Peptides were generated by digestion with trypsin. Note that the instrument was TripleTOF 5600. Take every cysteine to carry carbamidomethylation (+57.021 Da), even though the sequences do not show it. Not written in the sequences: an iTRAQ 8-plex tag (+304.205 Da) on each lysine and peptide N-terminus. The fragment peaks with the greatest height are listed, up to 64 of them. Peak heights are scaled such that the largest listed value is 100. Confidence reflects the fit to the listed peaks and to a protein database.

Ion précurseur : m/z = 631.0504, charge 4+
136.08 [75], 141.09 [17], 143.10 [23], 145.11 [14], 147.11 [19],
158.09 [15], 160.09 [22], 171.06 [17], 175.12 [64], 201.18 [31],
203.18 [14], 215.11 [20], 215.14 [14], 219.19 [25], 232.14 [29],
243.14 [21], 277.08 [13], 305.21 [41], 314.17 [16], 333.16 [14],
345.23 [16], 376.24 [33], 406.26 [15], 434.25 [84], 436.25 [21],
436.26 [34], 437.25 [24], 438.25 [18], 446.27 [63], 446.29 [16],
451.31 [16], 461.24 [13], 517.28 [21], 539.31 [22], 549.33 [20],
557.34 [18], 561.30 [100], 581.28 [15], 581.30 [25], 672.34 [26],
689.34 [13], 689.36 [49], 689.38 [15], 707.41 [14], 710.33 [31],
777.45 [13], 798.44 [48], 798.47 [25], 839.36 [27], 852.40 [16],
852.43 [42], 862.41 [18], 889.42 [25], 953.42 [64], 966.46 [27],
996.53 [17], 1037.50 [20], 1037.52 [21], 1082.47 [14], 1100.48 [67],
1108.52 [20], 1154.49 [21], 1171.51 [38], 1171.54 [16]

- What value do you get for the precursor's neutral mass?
  That works out to 2520.172 Da: (m/z − 1.00728) × 4.

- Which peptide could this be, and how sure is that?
  EM(ox)EENFALEAANYQDTIGR
Chance of being right: 99%
Other contenders: none

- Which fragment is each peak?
  imm. Y = 136.08 | y1-NH3 = 158.09 | y1 = 175.12 | y2-NH3 = 215.11 | TI internal = 215.14 | y2 = 232.14 | LE internal = 243.14 | M(ox)E internal = 277.08 | ALE internal = 314.17 | NFA internal = 333.16 | y3 = 345.23 | a1 = 406.26 | b1 = 434.25 | y4 = 446.27 | FALE internal = 461.24 | y5 = 561.30 | b2 = 581.30 | y6-NH3 = 672.34 | y6 = 689.36 | b3 = 710.33 | b4 = 839.36 | y7 = 852.43 | b5-CH4SO = 889.42 | b5 = 953.42 | y8 = 966.46 | y9 = 1037.50 | b6-H2O = 1082.47 | b6 = 1100.48 | y10 = 1108.52 | b7-NH3 = 1154.49 | b7 = 1171.51

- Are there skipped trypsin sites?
  Zero.

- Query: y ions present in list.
  y1, y2, y3, y4, y5, y6, y7, y8, y9 and y10.